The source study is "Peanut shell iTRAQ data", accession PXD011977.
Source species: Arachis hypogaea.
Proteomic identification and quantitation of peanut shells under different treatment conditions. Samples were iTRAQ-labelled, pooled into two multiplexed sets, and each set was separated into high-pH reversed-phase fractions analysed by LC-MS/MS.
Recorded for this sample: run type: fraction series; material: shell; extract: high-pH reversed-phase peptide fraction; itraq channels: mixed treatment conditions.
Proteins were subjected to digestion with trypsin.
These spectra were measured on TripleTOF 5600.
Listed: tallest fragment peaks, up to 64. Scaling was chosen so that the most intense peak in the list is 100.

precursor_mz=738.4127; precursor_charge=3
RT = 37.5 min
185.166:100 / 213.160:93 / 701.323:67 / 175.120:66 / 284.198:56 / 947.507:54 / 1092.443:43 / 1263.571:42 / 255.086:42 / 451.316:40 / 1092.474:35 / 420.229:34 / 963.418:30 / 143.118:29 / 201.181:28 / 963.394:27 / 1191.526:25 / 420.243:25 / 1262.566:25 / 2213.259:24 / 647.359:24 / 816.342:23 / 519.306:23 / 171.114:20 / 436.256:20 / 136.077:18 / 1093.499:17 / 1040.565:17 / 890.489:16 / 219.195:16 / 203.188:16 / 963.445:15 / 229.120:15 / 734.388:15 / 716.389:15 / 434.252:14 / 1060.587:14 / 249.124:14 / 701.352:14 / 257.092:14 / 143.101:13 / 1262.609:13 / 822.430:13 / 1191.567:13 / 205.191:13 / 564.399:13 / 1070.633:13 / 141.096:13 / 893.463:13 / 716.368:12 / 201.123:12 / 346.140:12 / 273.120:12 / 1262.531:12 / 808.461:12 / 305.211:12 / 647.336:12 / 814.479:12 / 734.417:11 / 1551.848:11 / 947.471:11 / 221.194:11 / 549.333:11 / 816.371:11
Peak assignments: {"y1 +K[iTRAQ8plex]": 451.316, "y2 +L": 564.399, "y4 +ED": 808.461, "y6 +TM": 1040.565, "b1 +[iTRAQ8plex]-D": 420.243, "b2 +V": 519.306, "b3 +Q": 647.359, "b4 +S": 734.388, "b6 +VG": 890.489, "b7 +G": 947.507, "b8 +I": 1060.587, "b4-18": 716.389, "whole tag": 305.211}
What it could be:
  [iTRAQ8plex]-DVQSVGGILTMEDLK[iTRAQ8plex] (99%)
Modified residues: an iTRAQ 8-plex tag on the N-terminus and an iTRAQ 8-plex tag on K15
Formula: C82[13C]14H165N23[15N]2O31S
Precursor error: -3.2 ppm
Share of listed intensity explained: 18%
Stretches of unproven order: V5-G6, T10-M11, E12-D13